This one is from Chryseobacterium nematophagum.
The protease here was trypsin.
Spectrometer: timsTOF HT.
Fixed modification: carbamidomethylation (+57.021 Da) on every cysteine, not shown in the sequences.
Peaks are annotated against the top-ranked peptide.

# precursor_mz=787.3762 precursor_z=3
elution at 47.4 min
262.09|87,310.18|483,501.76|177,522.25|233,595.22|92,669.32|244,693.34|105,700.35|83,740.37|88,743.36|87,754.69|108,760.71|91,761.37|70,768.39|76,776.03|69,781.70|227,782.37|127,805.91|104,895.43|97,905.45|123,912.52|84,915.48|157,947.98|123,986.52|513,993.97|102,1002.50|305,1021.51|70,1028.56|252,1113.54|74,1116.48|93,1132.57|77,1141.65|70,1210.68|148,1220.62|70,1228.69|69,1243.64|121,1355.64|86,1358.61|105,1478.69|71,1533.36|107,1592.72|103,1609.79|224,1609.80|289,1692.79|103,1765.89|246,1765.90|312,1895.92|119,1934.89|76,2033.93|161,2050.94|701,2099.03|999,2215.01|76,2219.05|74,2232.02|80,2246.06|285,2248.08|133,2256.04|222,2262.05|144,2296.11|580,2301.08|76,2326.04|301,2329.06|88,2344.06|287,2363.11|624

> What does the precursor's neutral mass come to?
The expression (m/z − 1.00728) × 3 evaluates to 2359.107 Da.

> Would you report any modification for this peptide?
Yes. Modification list: oxidation on M2.

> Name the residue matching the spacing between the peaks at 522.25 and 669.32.
gap=147.07; residue=phenylalanine (F); residue mass=147.07

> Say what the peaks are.
310.18 is y2 +YK; 522.25 is y4 +PD; 669.32 is y5 +F; 768.39 is y6 +V; 905.45 is y7 +H; 1002.50 is y8 +P; 501.76 is y8²⁺; 1609.80 is y13; 1765.89 is y15 +GV; 947.98 is y16²⁺ +E; 1021.51 is y17²⁺ +F; 2099.03 is y18 +G; 700.35 is y18³⁺; 2246.06 is y19 +M(ox); 262.09 is b2 +NM(ox); 595.22 is b5 +GFE; 1116.48 is b10; 1358.61 is b12 +IE; 1592.72 is b14 +PH; 2050.94 is b18; 1113.54 is y9-H2O; 2033.93 is b18-NH3; 781.70 is precursor-NH3³⁺; 693.34 is internal PHVFPD

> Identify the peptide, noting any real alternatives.
NM(ox)GFEGVHLDIEPHVFPDYK [99%]
Probable co-eluting peptide: LAASEKSEVIISFPNSEGILEK (3+, m/z 787.76): 915.48 is b9; 986.52 is y9; 1028.56 is b10; 1141.65 is b11; 1220.62 is y11; 1228.69 is b12